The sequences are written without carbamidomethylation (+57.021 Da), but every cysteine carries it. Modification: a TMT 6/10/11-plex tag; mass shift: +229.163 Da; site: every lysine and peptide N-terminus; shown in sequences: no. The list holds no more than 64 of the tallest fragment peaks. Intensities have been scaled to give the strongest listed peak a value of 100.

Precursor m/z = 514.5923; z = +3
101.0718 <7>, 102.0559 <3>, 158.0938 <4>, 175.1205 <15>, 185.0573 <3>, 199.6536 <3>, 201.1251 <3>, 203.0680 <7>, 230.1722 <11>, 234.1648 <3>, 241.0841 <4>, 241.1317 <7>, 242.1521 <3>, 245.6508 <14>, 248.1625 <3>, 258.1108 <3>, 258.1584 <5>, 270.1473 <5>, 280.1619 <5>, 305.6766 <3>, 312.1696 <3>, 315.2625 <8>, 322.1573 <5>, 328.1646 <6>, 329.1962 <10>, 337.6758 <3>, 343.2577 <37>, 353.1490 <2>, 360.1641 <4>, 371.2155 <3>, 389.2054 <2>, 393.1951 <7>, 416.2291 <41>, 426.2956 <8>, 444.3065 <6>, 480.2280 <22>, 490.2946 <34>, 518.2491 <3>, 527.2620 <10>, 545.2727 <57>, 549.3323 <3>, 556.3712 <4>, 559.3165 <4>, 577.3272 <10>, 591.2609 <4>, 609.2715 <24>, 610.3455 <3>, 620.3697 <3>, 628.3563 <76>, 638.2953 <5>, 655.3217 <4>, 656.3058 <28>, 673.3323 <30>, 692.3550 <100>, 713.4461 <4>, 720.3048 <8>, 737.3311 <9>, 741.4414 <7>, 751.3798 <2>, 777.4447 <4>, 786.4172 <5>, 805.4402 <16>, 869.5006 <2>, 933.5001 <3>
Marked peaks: [(175.12, "y1 +R"), (322.16, "y2 +M[Oxidation]"), (393.20, "y3 +A"), (480.23, "y4 +S"), (609.27, "y5 +E"), (737.33, "y6 +Q"), (343.26, "b1 +L"), (490.29, "b2 +M[Oxidation]"), (577.33, "b3 +S"), (692.36, "b4 +D"), (805.44, "b5 +L"), (933.50, "b6 +Q"), (158.09, "y1-NH3"), (258.16, "y2-CH4SO"), (329.20, "y3-CH4SO"), (416.23, "y4-CH4SO"), (545.27, "y5-CH4SO"), (591.26, "y5-H2O"), (673.33, "y6-CH4SO"), (720.30, "y6-NH3"), (360.16, "y6-H2O++"), (786.42, "y7-CH4SO"), (426.30, "b2-CH4SO"), (559.32, "b3-H2O"), (628.36, "b4-CH4SO"), (741.44, "b5-CH4SO"), (869.50, "b6-CH4SO"), (315.26, "a1"), (549.33, "a3"), (777.44, "a5"), (185.06, "internal SD-H2O"), (203.07, "internal SD"), (242.15, "internal LQ"), (258.11, "internal QE"), (101.07, "immonium Q"), (102.06, "immonium E"), (230.17, "tag ion")]
Rank 1: LM[Oxidation]SDLQESAM[Oxidation]R, 0.99
Modified residues: oxidation on M2 and oxidation on M10
Calculated mass: 1540.7428 Da
Precursor mass error: +7.9 ppm
Share of listed intensity explained: 81%
Source protein: Chemotaxis protein CheA (Dhaf_4155, B8FTS1)
Residues: 392-402
Organism: Desulfitobacterium hafniense
Order taken from the database: none

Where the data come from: The biological source of the sample is Desulfitobacterium hafniense DCB-2. Experimental condition: strain: DCB-2; material: cells; extract: OFF-Gel peptide fraction; fraction: 01. Protease: trypsin. Instrument: Orbitrap Fusion Lumos; fragmentation: HCD.